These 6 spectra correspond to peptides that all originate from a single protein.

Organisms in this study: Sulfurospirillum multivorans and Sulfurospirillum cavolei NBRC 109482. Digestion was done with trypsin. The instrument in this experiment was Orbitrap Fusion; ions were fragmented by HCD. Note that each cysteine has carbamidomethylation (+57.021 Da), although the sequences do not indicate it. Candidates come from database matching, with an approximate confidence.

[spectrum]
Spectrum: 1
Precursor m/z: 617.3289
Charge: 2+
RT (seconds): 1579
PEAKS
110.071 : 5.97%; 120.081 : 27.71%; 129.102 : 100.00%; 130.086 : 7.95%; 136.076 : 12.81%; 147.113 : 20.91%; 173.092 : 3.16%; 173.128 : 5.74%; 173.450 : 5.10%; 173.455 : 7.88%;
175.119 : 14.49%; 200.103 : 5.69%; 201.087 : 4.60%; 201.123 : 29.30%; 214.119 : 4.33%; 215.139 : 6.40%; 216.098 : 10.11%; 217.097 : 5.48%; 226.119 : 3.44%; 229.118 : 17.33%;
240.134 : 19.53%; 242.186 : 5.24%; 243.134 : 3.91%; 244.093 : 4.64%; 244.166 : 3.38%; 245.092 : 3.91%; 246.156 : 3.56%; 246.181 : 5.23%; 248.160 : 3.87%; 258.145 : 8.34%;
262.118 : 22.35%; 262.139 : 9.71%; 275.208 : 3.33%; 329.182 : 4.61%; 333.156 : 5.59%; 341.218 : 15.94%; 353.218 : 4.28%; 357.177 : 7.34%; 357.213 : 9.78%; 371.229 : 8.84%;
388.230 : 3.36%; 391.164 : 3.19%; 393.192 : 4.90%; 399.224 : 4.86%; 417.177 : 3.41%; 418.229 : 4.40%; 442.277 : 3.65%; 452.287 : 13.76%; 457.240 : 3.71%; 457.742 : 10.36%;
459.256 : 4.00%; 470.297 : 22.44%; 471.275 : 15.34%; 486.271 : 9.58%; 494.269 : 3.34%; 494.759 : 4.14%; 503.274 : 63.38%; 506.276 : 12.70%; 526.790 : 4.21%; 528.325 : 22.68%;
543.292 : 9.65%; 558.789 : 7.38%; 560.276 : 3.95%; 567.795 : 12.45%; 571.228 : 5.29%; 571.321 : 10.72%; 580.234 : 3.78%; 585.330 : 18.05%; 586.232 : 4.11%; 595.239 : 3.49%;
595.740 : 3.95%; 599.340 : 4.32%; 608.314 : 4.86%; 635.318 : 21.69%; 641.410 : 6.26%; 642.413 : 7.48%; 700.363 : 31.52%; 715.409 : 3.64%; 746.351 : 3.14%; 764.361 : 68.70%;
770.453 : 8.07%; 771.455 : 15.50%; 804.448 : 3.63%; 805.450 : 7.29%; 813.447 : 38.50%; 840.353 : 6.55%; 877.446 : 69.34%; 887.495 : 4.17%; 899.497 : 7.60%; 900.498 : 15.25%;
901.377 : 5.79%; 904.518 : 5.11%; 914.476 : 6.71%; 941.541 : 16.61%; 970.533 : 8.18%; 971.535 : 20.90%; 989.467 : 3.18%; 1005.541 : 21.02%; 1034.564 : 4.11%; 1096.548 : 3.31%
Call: VEKLEEIM[+15.9949]AR
Posterior probability: 99%
Fragment assignments: y(1) (175.119), a(2) (201.123), b(2) (229.118), y(2) (246.156), internal-EKL-H2O (353.218), b(3) (357.213), internal-EKL (371.229), y(3) (393.192), y(4)-CH4SO (442.277), b(4)-H2O (452.287), b(4) (470.297), y(8)-CH4SO++ (471.275), y(8)-H2O++ (494.269), b(8)++ (494.759), y(8)++ (503.274), y(4) (506.276), y(9)-H2O++ (558.789), y(9)++ (567.795), y(5)-CH4SO (571.321), parent-CH4SO++ (585.330), b(5) (599.340), y(5) (635.318), y(6)-CH4SO (700.363), y(6)-H2O (746.351), y(6) (764.361), y(7)-CH4SO (813.447), y(7) (877.446), y(8)-CH4SO (941.541), y(8) (1005.541)
Probably mixed in: FNAEELPQKR (2+, m/z 616.33): b(2) (262.118), b(3) (333.156), y(4) (528.325), y(5) (641.410), y(6) (770.453), y(7) (899.497), y(8) (970.533)

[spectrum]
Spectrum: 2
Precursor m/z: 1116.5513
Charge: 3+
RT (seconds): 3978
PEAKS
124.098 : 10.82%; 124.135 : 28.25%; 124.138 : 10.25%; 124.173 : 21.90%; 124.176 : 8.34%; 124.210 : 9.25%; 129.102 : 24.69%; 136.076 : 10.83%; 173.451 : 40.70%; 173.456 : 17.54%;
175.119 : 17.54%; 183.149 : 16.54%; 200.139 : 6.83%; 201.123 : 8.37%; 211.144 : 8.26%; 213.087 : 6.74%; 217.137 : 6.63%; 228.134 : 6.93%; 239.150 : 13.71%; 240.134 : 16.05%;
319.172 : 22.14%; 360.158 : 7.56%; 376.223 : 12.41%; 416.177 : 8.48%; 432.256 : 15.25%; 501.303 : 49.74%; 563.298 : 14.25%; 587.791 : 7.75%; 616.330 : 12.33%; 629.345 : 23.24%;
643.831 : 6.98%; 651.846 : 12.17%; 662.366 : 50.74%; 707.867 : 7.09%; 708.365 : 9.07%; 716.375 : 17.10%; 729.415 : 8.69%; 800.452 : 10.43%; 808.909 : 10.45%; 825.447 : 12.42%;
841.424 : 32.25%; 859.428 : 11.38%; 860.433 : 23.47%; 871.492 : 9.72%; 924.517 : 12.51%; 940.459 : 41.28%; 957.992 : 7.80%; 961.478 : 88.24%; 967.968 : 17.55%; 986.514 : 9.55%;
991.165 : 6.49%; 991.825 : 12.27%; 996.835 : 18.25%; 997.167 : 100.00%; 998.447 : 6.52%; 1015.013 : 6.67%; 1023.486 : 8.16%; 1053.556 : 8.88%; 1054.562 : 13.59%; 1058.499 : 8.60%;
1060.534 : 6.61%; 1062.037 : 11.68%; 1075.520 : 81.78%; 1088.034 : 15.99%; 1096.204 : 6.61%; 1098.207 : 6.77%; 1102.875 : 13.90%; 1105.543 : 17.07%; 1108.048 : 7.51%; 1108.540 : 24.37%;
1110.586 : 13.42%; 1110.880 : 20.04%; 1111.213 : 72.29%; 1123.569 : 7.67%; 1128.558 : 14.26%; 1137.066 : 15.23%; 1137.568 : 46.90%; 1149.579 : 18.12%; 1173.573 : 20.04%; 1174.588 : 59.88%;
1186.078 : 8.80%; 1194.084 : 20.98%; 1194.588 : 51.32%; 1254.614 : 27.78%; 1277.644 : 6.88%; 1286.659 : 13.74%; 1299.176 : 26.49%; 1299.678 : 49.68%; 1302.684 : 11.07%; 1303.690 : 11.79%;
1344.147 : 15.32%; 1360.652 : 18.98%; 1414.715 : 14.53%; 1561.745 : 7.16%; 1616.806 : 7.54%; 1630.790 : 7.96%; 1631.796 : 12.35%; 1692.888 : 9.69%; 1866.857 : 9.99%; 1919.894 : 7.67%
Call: LMDIRPDFANLQSETGEQKVNPSDVMLGSR
Posterior probability: 99%
Fragment assignments: y(1) (175.119), a(2) (217.137), y(3) (319.172), b(3) (360.158), internal-TGEQ (416.177), y(4) (432.256), y(5) (563.298), b(5) (629.345), b(11)++ (643.831), y(12)++ (651.846), y(6) (662.366), b(12)++ (707.867), b(12)++ iso1 (708.365), y(15)++ (808.909), b(7) (841.424), y(16)++ (859.428), y(9) (961.478), y(27)+++ (996.835), b(18)++ (1023.486), y(10)-NH3 (1058.499), y(10) (1075.520), y(20)++ (1088.034), parent-NH3+++ (1110.880), parent-NH3+++ iso1 (1111.213), b(20)-NH3++ (1128.558), b(20)++ (1137.066), b(10) (1173.573), y(11) (1174.588), b(21)++ (1194.084), b(21)++ iso1 (1194.588), b(11) (1286.659), y(12) (1302.684), y(12) iso1 (1303.690), b(12) (1414.715), y(15) (1616.806), b(14) (1630.790), b(14) iso1 (1631.796)

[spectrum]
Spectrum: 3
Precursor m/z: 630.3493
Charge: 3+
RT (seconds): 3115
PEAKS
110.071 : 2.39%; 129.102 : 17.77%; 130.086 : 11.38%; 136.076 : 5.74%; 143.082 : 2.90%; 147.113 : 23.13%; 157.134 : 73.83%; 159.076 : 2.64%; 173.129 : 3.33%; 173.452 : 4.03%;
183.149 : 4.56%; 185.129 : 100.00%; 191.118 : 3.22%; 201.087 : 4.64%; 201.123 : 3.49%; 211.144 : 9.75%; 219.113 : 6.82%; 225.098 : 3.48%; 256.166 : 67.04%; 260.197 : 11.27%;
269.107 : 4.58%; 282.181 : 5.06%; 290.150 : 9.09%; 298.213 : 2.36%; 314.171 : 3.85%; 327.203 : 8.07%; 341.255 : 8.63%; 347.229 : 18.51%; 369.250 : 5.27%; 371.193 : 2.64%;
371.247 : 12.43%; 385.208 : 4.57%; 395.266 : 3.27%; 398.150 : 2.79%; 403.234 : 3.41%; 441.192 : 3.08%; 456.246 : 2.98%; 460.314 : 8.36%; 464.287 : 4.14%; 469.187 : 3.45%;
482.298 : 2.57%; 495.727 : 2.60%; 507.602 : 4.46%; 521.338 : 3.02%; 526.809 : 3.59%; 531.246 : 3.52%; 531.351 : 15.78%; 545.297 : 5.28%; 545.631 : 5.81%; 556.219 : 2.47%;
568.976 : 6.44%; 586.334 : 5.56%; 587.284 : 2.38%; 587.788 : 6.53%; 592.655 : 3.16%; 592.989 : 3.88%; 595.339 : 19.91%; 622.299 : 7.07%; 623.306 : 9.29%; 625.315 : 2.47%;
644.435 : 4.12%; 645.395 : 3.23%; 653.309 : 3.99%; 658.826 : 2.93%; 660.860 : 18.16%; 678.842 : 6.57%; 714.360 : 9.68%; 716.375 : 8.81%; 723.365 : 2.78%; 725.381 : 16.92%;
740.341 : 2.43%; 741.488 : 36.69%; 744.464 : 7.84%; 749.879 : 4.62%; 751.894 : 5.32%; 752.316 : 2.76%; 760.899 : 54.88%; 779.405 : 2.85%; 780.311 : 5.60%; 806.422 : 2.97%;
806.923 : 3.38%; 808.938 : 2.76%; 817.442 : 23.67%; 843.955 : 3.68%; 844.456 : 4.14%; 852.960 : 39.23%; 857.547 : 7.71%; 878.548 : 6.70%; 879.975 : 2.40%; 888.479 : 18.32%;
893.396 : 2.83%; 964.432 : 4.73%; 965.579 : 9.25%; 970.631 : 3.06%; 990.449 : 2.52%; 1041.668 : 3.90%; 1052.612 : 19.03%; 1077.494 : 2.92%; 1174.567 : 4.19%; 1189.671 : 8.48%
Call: LAALAEMHSSHPIALSIK
Posterior probability: 99%
Fragment assignments: Imm-H (110.071), y(1)-H2O (129.102), y(1)-NH3 (130.086), internal-AA (143.082), y(1) (147.113), a(2) (157.134), internal-LS-CO (173.129), internal-PI-CO (183.149), b(2) (185.129), internal-AE (201.087), internal-LS (201.123), internal-PI (211.144), internal-HS (225.098), b(3) (256.166), y(2) (260.197), internal-MH (269.107), internal-PIA (282.181), internal-IAL (298.213), internal-LAE (314.171), internal-AALA (327.203), a(4) (341.255), y(3) (347.229), b(4) (369.250), y(7)++ (371.247), internal-ALAE (385.208), internal-PIAL (395.266), internal-EMH (398.150), y(4) (460.314), internal-AEMH (469.187), internal-PIALS (482.298), y(10)++ (526.809), y(5) (531.351), y(15)+++ (545.297), y(15)+++ iso1 (545.631), y(16)+++ (568.976), y(11)-H2O++ (586.334), y(17)+++ (592.655), y(17)+++ iso1 (592.989), y(11)++ (595.339), b(12)++ (623.306), y(6) (644.435), y(12)++ (660.860), y(13)-H2O++ (716.375), y(13)++ (725.381), y(7) (741.488), y(14)-H2O++ (751.894), y(14)++ (760.899), b(16)-H2O++ (806.422), b(16)-H2O++ iso1 (806.923), y(15)++ (817.442), y(16)-H2O++ (843.955), y(16)-H2O++ iso1 (844.456), y(16)++ (852.960), y(8) (878.548), y(17)++ (888.479), y(9) (965.579), y(10) (1052.612), y(11) (1189.671)
Probably mixed in: FAALLVEGALKK (2+, m/z 630.39): b(2) (219.113), b(3) (290.150), b(4) (403.234), y(6) (645.395), y(7) (744.464), y(8) (857.547), y(9) (970.631), y(10) (1041.668)

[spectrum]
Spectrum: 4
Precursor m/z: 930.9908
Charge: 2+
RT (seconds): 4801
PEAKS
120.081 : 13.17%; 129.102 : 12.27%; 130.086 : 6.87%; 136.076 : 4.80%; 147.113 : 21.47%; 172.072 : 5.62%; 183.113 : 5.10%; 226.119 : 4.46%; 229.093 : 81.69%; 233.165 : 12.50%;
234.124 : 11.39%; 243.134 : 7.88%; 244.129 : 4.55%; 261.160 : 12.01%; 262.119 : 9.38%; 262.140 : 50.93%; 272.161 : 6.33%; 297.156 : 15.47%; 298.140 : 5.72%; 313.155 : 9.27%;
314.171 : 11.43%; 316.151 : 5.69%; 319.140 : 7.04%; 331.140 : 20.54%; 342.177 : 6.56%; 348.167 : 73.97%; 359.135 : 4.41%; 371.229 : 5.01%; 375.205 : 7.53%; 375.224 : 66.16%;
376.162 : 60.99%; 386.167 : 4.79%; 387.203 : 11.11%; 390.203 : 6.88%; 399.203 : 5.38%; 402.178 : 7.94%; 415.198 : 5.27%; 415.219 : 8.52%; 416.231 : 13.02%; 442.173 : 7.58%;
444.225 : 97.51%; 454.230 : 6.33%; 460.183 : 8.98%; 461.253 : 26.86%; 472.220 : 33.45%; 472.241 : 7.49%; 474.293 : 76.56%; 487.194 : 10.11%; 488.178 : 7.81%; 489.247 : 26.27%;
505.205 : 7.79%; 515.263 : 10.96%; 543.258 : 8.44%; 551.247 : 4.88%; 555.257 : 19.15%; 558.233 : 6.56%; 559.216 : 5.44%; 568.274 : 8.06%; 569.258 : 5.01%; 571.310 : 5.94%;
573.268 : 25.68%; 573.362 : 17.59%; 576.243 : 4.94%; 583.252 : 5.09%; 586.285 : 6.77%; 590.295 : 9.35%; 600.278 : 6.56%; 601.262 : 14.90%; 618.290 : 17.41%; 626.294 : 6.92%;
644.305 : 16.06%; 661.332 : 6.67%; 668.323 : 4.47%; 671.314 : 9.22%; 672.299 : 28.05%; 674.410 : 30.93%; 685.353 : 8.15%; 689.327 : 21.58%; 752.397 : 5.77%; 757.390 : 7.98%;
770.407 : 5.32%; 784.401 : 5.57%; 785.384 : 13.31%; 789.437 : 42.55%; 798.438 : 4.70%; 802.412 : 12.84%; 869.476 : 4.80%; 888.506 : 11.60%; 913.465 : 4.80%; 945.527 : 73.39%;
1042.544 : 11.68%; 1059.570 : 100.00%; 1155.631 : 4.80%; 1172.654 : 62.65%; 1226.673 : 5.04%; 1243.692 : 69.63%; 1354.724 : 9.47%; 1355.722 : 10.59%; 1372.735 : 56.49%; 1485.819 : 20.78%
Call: GGNFLEALNGVDTVVLDK
Posterior probability: 99%
Fragment assignments: Imm-F (120.081), y(1)-H2O (129.102), y(1)-NH3 (130.086), y(1) (147.113), internal-GN (172.072), b(3) (229.093), internal-FL-CO (233.165), internal-NF-CO (234.124), internal-LE (243.134), y(2)-H2O (244.129), internal-FL (261.160), internal-NF (262.119), y(2) (262.140), internal-VDT-H2O (298.140), internal-LEA (314.171), internal-VDT (316.151), internal-GNF (319.140), a(4) (348.167), b(4)-NH3 (359.135), internal-NFL (375.205), y(3) (375.224), b(4) (376.162), internal-NGVD (386.167), internal-FLE (390.203), internal-VDTV (415.219), a(5) (461.253), b(5)-NH3 (472.220), y(4) (474.293), b(5) (489.247), y(5) (573.362), a(6) (590.295), b(6)-H2O (600.278), b(6)-NH3 (601.262), b(6) (618.290), a(7) (661.332), b(7)-H2O (671.314), b(7)-NH3 (672.299), y(6) (674.410), b(7) (689.327), b(8)-H2O (784.401), b(8)-NH3 (785.384), y(7) (789.437), b(8) (802.412), y(8) (888.506), y(9) (945.527), y(10)-NH3 (1042.544), y(10) (1059.570), y(11)-NH3 (1155.631), y(11) (1172.654), y(12)-NH3 (1226.673), y(12) (1243.692), y(13)-H2O (1354.724), y(13)-H2O iso1 (1355.722), y(13) (1372.735), y(14) (1485.819)

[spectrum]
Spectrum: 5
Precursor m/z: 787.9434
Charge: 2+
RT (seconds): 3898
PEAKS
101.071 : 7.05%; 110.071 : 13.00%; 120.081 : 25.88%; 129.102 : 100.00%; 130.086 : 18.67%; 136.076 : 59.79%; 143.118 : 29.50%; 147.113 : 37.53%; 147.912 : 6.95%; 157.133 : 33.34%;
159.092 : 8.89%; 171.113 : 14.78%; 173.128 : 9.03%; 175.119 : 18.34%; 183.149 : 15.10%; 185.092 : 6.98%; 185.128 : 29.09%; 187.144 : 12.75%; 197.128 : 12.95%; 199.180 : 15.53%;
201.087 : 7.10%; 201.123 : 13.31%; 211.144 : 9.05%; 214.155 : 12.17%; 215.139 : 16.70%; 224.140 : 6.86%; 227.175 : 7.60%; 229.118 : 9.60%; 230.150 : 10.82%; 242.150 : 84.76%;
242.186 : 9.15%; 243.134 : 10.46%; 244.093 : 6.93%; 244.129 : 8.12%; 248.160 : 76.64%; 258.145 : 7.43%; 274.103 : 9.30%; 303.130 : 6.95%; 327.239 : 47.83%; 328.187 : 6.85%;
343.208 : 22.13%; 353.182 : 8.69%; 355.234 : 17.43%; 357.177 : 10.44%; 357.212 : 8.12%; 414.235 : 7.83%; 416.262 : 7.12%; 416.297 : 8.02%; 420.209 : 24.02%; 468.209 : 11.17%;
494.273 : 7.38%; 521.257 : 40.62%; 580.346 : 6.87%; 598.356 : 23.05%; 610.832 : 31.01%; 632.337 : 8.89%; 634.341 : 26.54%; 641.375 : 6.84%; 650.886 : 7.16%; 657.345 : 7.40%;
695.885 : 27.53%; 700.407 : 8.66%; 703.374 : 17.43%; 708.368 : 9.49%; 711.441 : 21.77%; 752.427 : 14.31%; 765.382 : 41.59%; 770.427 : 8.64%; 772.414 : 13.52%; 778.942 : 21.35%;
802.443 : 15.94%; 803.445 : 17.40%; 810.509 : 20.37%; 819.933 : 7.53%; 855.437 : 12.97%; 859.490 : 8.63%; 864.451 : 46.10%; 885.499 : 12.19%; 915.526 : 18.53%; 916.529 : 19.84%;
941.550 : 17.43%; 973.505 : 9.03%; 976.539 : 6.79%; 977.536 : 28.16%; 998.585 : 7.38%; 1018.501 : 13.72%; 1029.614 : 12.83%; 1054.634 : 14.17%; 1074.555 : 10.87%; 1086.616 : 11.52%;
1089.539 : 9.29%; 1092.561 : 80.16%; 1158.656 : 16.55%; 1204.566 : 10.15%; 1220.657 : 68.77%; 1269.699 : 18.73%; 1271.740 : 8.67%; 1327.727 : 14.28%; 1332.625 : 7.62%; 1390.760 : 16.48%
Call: ALGIKDIVMLTGDTK
Posterior probability: 99%
Fragment assignments: y(1)-H2O (129.102), y(1)-NH3 (130.086), internal-LG-CO (143.118), y(1) (147.113), a(2) (157.133), internal-LG (171.113), b(2) (185.128), internal-LT-CO (187.144), internal-LT-H2O (197.128), internal-DI-CO (201.123), a(3) (214.155), internal-LT (215.139), b(3)-H2O (224.140), internal-DI (229.118), y(2)-H2O (230.150), b(3) (242.150), internal-IK (242.186), internal-KD (244.129), y(2) (248.160), internal-TGD (274.103), a(4) (327.239), internal-DIV (328.187), b(4) (355.234), internal-IKD (357.212), internal-GIKD (414.235), y(4) (420.209), y(5) (521.257), b(6)-H2O (580.346), b(6) (598.356), y(11)++ (610.832), y(6) (634.341), y(13)++ (695.885), b(7) (711.441), y(14)++ (752.427), y(7) (765.382), parent-H2O++ (778.942), b(8) (810.509), y(8) (864.451), b(9) (941.550), y(9) (977.536), b(10) (1054.634), y(10)-H2O (1074.555), y(10) (1092.561), y(11) (1220.657), b(13) (1327.727), y(13) (1390.760)
Probably mixed in: AAYPSSLLMNAIPAR (2+, m/z 787.93): y(1) (175.119), y(3) (343.208), y(6) (641.375), y(7) (772.414), y(8) (885.499), y(9) (998.585), y(12) (1269.699)

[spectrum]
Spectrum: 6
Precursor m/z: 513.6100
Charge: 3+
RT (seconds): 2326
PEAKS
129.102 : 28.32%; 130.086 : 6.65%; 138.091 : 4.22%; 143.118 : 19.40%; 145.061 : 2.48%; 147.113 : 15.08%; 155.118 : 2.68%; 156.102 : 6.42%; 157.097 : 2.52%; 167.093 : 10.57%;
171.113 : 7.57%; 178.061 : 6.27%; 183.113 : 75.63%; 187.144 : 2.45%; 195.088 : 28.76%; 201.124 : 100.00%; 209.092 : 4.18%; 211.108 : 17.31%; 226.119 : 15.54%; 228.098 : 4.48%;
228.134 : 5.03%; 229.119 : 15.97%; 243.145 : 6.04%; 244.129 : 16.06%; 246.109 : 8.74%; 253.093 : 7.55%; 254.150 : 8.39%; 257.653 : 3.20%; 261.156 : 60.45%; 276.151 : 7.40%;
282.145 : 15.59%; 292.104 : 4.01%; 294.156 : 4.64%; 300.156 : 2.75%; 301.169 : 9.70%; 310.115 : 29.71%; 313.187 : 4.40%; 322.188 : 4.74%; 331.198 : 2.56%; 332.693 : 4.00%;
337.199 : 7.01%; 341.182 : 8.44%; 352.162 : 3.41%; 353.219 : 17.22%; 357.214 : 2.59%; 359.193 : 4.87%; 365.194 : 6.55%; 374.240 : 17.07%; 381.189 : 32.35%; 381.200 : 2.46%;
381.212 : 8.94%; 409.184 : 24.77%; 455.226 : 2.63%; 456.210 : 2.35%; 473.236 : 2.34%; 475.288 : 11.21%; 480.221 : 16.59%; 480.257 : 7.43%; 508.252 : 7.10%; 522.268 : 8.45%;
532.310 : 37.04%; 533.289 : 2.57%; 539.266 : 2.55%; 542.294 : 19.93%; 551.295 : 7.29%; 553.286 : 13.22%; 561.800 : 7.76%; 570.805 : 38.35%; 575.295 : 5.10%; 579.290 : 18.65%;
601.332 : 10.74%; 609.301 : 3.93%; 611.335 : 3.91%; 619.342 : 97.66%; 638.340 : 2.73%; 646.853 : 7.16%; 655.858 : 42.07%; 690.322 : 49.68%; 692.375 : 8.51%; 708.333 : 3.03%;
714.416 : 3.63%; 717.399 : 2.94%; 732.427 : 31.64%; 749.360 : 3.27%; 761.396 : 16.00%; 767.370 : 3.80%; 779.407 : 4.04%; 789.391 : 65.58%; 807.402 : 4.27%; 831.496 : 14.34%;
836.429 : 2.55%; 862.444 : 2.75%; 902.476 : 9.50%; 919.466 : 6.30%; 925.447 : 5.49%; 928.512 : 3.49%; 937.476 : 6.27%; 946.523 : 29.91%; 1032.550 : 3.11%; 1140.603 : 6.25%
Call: EVAVGHDVLSGTINK
Posterior probability: 99%
Fragment assignments: y(1)-H2O (129.102), y(1)-NH3 (130.086), internal-VA-CO (143.118), internal-SG (145.061), y(1) (147.113), internal-VG (157.097), internal-GH-CO (167.093), internal-VA (171.113), internal-GH (195.088), a(2) (201.124), b(2)-H2O (211.108), internal-SGT-H2O (228.098), internal-IN (228.134), b(2) (229.119), y(2)-H2O (243.145), y(2)-NH3 (244.129), internal-SGT (246.109), internal-HD (253.093), y(5)-H2O++ (257.653), y(2) (261.156), b(3)-H2O (282.145), internal-VGH (294.156), b(3) (300.156), y(6)-H2O++ (301.169), internal-GHD (310.115), internal-HDV (352.162), y(3)-NH3 (357.214), internal-LSGT (359.193), internal-AVGH (365.194), y(3) (374.240), b(4)-H2O (381.212), internal-VGHD (409.184), y(4) (475.288), y(5) (532.310), y(10)-H2O++ (533.289), y(10)++ (542.294), y(11)-H2O++ (561.800), y(11)++ (570.805), b(6)-H2O (575.295), y(6)-H2O (601.332), y(12)-H2O++ (611.335), y(6) (619.342), y(13)-H2O++ (646.853), y(13)++ (655.858), b(7)-H2O (690.322), b(7) (708.333), y(7)-H2O (714.416), y(7) (732.427), a(8) (779.407), b(8)-H2O (789.391), b(8) (807.402), y(8) (831.496), b(9)-H2O (902.476), y(9)-H2O (928.512), y(9) (946.523), y(11) (1140.603)

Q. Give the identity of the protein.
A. P-type Zn(2+) transporter (SMUL_1016, A0AA86E1Y7, Sulfurospirillum multivorans).

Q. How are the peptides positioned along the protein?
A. LMDIRPDFANLQSETGEQKVNPSDVMLGSR (159-188), EVAVGHDVLSGTINK (223-237), GGNFLEALNGVDTVVLDK (349-366), LAALAEMHSSHPIALSIK (394-411), ALGIKDIVMLTGDTK (498-512), VEKLEEIMAR (537-546).

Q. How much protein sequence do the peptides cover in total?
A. 16%, that is 106 of 663 residues.